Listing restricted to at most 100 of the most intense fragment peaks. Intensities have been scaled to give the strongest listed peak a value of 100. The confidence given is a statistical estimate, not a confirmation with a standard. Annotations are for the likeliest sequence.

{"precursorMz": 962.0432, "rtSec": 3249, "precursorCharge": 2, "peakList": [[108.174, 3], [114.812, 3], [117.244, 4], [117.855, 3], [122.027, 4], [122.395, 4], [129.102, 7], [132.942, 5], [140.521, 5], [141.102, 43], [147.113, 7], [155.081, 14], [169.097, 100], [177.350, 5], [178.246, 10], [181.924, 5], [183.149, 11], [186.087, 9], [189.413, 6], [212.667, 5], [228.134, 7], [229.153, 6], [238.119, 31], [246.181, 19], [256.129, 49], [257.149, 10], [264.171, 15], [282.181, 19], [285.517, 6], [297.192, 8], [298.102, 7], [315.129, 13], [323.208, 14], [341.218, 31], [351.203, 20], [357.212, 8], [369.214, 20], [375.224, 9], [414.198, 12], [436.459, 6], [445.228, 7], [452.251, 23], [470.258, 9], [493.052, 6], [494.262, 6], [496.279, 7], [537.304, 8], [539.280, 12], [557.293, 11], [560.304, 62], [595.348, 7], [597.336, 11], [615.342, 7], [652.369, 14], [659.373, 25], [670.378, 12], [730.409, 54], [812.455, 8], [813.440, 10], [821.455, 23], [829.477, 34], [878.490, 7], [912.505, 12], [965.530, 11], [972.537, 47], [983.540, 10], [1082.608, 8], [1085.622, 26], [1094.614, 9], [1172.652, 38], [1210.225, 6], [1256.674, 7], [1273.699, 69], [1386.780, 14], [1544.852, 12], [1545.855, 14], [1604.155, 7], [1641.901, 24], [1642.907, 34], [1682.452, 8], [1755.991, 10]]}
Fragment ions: y1 (147.113); y2 (246.181); y3 (375.224); y5 (560.304); y6 (659.373); y7 (730.409); y8 (829.477); y9 (972.537); y10 (1085.622); y11 (1172.652); y12 (1273.699); y13 (1386.780); y15 (1544.852); y16 (1641.901); y16 2+ (821.455); b2 (169.097); b3 (282.181); b6 (537.304); b11 (1094.614); y1-H2O (129.102); y2-NH3 (229.153); y3-H2O (357.212); y8-NH3 (812.455); y12-NH3 (1256.674); b3-H2O (264.171); a2 (141.102); int. PG (155.081); int. GQ (186.087); int. AVG (228.134); int. PGT-H2O (238.119); int. PGT (256.129); int. IE(+14.02) (257.149); int. GQE (315.129); int. LPGT (369.214); int. VGQE (414.198); int. TSIE(+14.02) (445.228); int. PGTIT (470.258); int. PGTITS (557.293); y15 iso1 (1545.855); y16 iso1 (1642.907)
Top hit: APLPGTITSIE(+14.02)VAVGQEVK (strong)
Modified residues: methylation on E11 | Precursor mass error: -0.3 ppm | Explained intensity: 72% | Measured neutral mass: 1922.072 Da

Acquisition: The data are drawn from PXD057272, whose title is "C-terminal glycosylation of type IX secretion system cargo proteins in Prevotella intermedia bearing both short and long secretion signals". This one is from Prevotella intermedia ATCC 25611 = DSM 20706. The sample: strain: ATCC 25611; medium: brain-heart infusion and tryptic soy broth with hemin, vitamin K and cysteine; time: 24 h growth. Proteolytic enzyme: trypsin. Instrument used: Orbitrap Fusion Lumos.